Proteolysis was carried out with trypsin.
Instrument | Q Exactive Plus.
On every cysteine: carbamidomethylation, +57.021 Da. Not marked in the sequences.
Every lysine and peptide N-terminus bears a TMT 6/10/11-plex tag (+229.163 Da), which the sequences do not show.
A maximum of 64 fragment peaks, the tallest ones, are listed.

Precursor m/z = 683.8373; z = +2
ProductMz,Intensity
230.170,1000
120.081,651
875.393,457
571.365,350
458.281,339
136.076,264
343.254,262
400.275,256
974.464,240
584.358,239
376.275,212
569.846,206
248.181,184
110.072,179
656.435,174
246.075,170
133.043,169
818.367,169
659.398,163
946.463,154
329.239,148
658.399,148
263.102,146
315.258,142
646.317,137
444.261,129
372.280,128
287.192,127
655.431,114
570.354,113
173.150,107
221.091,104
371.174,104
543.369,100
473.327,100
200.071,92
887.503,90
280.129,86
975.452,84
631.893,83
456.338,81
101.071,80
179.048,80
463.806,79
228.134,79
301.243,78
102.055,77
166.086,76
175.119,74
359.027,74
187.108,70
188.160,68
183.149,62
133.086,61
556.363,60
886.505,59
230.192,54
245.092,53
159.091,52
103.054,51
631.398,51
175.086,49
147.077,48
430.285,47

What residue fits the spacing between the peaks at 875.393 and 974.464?
The spacing comes out at 99.071. That corresponds to valine (V), residue mass 99.068.

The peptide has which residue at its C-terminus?
F, phenylalanine.

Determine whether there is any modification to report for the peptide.
No, none to report.

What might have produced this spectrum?
VDSDGDGVINF
Assignment confidence: 99%

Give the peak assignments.
tag ion 230.170; imm(F) 120.081; b7 875.393; b8 974.464; b6 818.367; a8 946.463; b1 329.239; y2-17 263.102; b4 646.317; b2 444.261; y2 280.129; a1 301.243; y1 166.086